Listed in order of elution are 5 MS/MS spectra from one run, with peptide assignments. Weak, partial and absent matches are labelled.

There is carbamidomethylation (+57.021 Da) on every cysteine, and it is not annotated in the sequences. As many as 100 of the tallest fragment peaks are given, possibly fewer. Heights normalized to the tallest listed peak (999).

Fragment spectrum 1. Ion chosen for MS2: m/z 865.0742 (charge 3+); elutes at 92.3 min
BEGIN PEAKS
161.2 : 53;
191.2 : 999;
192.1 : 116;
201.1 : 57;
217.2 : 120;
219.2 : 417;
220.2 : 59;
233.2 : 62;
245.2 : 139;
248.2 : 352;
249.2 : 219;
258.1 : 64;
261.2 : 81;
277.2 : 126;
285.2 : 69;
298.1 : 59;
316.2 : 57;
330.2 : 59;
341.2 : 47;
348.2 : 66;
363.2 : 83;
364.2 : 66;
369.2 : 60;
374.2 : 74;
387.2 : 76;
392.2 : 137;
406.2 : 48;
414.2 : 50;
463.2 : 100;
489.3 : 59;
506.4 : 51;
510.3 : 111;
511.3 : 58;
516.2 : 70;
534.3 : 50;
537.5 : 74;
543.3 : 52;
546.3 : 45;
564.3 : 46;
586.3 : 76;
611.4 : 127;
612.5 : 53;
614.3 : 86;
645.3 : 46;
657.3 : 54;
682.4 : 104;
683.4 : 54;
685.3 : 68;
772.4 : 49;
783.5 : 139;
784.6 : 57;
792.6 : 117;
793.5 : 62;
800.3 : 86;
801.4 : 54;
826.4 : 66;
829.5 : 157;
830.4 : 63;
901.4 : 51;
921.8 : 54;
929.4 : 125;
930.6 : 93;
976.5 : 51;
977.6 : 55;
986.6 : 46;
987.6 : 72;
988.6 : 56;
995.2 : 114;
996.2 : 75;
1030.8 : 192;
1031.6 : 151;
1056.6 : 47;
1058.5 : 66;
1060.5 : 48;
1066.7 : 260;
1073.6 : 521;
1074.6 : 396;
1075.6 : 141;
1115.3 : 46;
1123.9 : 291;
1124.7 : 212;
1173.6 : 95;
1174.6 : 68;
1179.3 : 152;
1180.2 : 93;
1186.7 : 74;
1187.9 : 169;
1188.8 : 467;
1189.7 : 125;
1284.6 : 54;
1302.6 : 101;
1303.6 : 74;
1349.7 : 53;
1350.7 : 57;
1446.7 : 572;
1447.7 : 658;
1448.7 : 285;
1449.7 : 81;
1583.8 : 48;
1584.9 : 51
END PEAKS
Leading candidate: none found

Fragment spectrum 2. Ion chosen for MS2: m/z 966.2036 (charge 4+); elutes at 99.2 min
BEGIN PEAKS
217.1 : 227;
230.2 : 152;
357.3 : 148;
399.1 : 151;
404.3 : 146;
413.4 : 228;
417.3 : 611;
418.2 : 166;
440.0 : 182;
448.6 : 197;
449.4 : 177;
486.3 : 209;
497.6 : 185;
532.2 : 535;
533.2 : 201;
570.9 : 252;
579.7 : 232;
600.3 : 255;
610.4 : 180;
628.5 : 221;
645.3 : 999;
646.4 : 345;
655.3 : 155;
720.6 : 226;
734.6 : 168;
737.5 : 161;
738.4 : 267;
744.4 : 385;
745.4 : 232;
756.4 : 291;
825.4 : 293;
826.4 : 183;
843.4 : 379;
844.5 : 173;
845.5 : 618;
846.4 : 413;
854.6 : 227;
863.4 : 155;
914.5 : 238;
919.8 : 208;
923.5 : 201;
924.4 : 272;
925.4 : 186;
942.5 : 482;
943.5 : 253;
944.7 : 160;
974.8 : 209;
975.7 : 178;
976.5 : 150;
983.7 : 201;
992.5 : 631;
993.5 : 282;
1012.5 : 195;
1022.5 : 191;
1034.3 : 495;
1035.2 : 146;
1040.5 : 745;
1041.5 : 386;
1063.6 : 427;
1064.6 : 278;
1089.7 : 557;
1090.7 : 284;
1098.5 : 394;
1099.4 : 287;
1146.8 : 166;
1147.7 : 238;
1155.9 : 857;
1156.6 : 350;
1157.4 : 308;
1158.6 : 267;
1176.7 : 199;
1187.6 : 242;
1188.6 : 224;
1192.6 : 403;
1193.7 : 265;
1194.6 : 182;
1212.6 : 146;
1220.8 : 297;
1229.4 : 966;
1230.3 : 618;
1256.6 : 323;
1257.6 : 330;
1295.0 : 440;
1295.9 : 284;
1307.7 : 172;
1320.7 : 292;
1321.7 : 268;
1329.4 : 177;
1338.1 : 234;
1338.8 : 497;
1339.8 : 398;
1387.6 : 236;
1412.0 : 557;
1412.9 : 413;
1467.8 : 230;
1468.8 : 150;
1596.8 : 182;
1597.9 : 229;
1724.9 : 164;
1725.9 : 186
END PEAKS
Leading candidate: RTVEGGS[Phospho]SSVFSMFDQTQIQEFKEAFTVIDQNR [0.75] / RTVEGGSS[Phospho]SVFSMFDQTQIQEFKEAFTVIDQNR [0.20]
Source protein: Myosin regulatory light chain 11 (MYL11, Q96A32)
Matched peaks for the leading candidate: 230.2: a2; 357.3: b3; 417.3: y3; 418.2: y3 isotope; 486.3: b4; 532.2: y4; 533.2: y4 isotope; 600.3: b6; 645.3: y5; 646.4: y5 isotope; 734.6: y12 2+; 744.4: y6; 745.4: y6 isotope; 756.4: b8-H3PO4; 843.4: b9-H3PO4; 844.5: b9-H3PO4 isotope; 845.5: y7; 846.4: y7 isotope; 923.5: b9-H2O; 974.8: y24 3+ or y16-H2O 2+; 983.7: y16 2+; 992.5: y8; 993.5: y8 isotope; 1012.5: a10; 1022.5: b10-H2O; 1034.3: y17 2+; 1040.5: b10; 1041.5: b10 isotope; 1063.6: y9; 1064.6: y9 isotope; 1098.5: y18 2+; 1155.9: y19 2+; 1176.7: b12-H3PO4; 1187.6: b11; 1188.6: b11 isotope; 1192.6: y10; 1193.7: y10 isotope; 1229.4: y20 2+; 1257.6: b12-NH3; 1295.0: y21 2+; 1307.7: b13-H3PO4; 1320.7: y11; 1321.7: y11 isotope; 1338.1: y22 2+; 1387.6: b13-H2O; 1412.0: y23 2+; 1467.8: y12; 1468.8: y12 isotope; 1596.8: y13; 1724.9: y14; 1725.9: y14 isotope

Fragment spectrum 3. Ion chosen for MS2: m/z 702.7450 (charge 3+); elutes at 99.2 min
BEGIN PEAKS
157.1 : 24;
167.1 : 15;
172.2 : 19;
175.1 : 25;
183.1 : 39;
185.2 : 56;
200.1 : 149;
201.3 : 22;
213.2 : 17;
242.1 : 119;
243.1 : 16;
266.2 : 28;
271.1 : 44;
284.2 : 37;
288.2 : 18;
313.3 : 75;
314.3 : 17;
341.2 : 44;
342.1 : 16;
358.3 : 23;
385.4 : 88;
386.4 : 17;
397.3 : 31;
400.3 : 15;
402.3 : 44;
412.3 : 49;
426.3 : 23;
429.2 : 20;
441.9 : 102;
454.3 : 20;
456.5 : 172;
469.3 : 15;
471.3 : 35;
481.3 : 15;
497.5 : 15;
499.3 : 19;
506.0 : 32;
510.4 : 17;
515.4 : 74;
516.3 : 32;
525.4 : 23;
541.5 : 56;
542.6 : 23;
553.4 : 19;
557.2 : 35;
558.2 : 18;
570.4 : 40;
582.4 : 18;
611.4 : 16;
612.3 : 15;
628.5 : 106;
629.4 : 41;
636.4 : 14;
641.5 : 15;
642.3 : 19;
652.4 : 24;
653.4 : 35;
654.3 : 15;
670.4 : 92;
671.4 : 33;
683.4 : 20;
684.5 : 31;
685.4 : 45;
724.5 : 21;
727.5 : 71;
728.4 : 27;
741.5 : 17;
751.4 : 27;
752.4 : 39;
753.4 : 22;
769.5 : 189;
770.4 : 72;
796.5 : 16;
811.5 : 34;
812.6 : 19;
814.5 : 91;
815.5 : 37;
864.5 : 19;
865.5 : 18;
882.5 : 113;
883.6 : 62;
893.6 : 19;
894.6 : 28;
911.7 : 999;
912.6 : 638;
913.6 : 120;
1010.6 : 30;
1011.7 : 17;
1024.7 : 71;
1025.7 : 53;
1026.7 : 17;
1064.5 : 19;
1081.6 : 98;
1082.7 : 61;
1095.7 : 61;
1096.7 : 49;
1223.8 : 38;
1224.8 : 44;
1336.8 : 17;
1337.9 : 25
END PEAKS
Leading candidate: AQASAQLVIQALPSVLINIR at M+1 [0.70] / AQASAQLVIQ[Deamidated]ALPSVLINIR [0.15] / something else [0.15]
Source protein: Basement membrane-specific heparan sulfate proteoglycan core protein (HSPG2, P98160)
Matched peaks for the leading candidate: 175.1: y1; 183.1: b2-NH3; 200.1: b2; 341.2: b4-NH3; 358.3: b4; 385.4: b8 2+ or y3-NH3; 402.3: y3; 441.9: b9 2+; 456.5: y8 2+; 515.4: y4; 516.3: y4 isotope; 541.5: b11 2+; 557.2: b6; 628.5: y5; 629.4: y5 isotope; 652.4: b7-H2O; 653.4: b7-NH3; 654.3: b7-NH3 isotope; 670.4: b7; 671.4: b7 isotope; 727.5: y6; 728.4: y6 isotope; 751.4: b8-H2O; 752.4: b8-NH3; 753.4: b8-NH3 isotope; 769.5: b8; 770.4: b8 isotope; 814.5: y7; 815.5: y7 isotope; 882.5: b9; 883.6: b9 isotope; 894.6: y8-NH3; 911.7: y8; 912.6: y8 isotope; 1010.6: b10; 1011.7: b10 isotope; 1024.7: y9; 1025.7: y9 isotope; 1081.6: b11; 1082.7: b11 isotope; 1095.7: y10; 1096.7: y10 isotope; 1223.8: y11; 1336.8: y12

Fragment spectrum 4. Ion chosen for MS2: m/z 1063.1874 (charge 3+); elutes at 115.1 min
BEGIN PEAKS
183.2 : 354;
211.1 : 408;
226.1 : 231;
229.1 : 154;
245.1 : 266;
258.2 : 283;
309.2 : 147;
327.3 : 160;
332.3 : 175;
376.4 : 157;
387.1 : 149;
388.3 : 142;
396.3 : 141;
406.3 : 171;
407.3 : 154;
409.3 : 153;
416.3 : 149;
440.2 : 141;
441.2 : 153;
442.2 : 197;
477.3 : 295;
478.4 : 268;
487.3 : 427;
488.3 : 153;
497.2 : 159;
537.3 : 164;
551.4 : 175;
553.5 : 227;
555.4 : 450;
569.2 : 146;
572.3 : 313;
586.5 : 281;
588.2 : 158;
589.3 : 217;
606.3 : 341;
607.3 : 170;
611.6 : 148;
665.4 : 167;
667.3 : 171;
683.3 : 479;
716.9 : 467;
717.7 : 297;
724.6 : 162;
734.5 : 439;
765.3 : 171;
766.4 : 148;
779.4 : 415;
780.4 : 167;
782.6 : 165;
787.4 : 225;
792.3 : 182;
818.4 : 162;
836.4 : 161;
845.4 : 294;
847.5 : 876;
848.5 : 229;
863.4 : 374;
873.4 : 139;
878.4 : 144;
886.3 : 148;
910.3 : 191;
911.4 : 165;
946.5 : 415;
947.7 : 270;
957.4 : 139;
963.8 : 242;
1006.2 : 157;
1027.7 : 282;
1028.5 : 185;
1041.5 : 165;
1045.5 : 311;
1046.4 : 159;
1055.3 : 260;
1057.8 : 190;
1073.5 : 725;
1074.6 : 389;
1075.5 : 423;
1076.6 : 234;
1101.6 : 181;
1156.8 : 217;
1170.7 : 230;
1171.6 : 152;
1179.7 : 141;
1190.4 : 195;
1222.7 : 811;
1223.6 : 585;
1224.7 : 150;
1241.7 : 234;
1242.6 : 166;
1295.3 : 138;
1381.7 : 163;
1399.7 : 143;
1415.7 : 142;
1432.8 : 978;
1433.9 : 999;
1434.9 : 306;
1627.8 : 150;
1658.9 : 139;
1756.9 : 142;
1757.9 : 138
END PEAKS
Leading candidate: MYPTD[Dehydrated]DSAPLPAGTLDQPLFEVIQEAMQK [0.45] / MYPT[Dehydrated]DDSAPLPAGTLDQPLFEVIQEAMQK [0.20] / MYPTDD[Dehydrated]SAPLPAGTLDQPLFEVIQEAMQK [0.15] / MYPTDDS[Dehydrated]APLPAGTLDQPLFEVIQEAMQK [0.05]
Source protein: Glycogen debranching enzyme (AGL, P35573)
Matched peaks for the leading candidate: 258.2: y2-NH3; 406.3: y3; 477.3: y4; 572.3: b5-H2O; 589.3: y5-NH3; 606.3: y5; 607.3: y5 isotope; 716.9: y12 2+; 734.5: y6; 792.3: b7; 845.4: b8-H2O; 847.5: y7; 848.5: y7 isotope; 863.4: b8; 878.4: b17 2+; 946.5: y8; 947.7: y8 isotope; 1045.5: a10; 1073.5: b10; 1074.6: b10 isotope; 1075.5: y9; 1076.6: y9 isotope; 1170.7: b11; 1171.6: b11 isotope; 1222.7: y10; 1223.6: y10 isotope; 1241.7: b12; 1242.6: b12 isotope; 1381.7: b14-H2O; 1399.7: b14; 1432.8: y12; 1433.9: y12 isotope; 1627.8: b16; 1658.9: y14-NH3

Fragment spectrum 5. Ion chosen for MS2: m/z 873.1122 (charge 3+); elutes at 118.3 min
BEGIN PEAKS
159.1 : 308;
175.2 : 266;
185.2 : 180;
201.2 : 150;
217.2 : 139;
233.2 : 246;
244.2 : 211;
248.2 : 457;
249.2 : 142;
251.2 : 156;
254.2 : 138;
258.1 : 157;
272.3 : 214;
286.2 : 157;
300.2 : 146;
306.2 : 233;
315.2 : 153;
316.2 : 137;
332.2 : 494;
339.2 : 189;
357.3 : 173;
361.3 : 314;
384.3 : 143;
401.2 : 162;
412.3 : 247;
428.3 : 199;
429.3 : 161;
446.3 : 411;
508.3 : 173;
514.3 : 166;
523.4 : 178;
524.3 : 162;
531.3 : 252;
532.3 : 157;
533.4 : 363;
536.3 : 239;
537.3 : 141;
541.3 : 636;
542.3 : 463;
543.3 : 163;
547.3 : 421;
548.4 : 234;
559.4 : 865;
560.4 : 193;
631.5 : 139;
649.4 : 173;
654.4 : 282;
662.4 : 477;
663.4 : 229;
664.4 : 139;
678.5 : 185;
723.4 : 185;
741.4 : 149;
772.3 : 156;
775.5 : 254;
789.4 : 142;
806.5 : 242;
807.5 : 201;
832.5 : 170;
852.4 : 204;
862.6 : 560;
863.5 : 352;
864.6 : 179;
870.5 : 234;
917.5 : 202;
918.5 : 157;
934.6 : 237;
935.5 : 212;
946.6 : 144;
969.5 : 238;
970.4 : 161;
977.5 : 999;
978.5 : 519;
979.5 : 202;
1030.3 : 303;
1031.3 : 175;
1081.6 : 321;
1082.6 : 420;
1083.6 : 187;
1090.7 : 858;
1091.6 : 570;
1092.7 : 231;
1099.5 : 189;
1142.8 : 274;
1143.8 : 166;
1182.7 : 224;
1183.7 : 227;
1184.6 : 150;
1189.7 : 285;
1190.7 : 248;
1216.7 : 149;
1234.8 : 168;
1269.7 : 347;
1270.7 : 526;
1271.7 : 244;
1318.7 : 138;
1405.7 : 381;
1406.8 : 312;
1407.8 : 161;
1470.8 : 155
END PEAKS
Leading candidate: YSVWIGGSILASLSTFQQ[Deamidated]MWITK [0.50] / YSVWIGGSILASLSTFQ[Deamidated]QMWITK [0.45]
Source protein: Actin, alpha skeletal muscle (ACTA1, P68133)
Matched peaks for the leading candidate: 159.1: Imm-W; 233.2: b2-H2O; 248.2: y2; 251.2: b2; 332.2: b3-H2O; 361.3: y3; 508.3: a4; 536.3: b4; 547.3: y4; 649.4: b5; 678.5: y5; 789.4: y6-H2O; 832.5: b8-H2O; 917.5: y7-H2O; 1082.6: y8; 1083.6: y8 isotope; 1183.7: y9; 1184.6: y9 isotope; 1216.7: b12-H2O; 1234.8: b12; 1270.7: y10; 1271.7: y10 isotope; 1470.8: y12

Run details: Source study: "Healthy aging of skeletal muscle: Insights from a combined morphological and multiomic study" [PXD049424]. The sample was taken from Homo sapiens. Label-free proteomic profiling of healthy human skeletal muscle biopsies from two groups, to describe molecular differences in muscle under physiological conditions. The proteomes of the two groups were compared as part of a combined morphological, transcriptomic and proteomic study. Experimental condition: material: skeletal muscle biopsy; clinical group: healthy (no neuromuscular disorder); extract: whole tissue protein lysate, tryptic digest. The sample was digested using trypsin. Run on Orbitrap Fusion Lumos, fragmented with HCD. Fragment tolerance: 0.5 m/z.